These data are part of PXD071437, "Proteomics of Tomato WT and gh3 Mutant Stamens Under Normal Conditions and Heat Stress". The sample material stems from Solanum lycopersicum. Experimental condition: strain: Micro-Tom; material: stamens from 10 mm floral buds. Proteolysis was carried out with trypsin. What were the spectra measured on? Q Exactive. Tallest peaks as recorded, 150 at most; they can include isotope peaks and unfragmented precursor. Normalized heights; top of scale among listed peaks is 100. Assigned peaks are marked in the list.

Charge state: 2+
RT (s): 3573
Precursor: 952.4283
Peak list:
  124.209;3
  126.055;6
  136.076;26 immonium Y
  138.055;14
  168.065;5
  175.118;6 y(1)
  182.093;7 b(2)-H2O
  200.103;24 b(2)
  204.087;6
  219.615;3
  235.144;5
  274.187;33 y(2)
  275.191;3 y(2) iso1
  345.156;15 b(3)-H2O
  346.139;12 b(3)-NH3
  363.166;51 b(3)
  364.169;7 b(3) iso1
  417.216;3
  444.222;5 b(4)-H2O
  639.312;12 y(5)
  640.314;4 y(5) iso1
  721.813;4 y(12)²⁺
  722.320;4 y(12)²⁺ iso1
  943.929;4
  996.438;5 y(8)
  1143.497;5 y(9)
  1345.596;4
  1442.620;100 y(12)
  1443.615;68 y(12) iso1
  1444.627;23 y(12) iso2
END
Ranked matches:
* QAYVPSDFNQDSYDVR: 0.99
Modifications: none
Theoretical neutral mass: 1902.8384 Da
Error: +1.9 ppm
Bonds covered: 8 of 15
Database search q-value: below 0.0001
From protein: DNA/RNA-binding protein Alba-like domain-containing protein (LOC101258492, A0A3Q7I850)
Residues: 145-160
Protein's organism: Solanum lycopersicum
Residues the ladder does not order: Q1-A2, P5-D7, N9-D11, S12-D14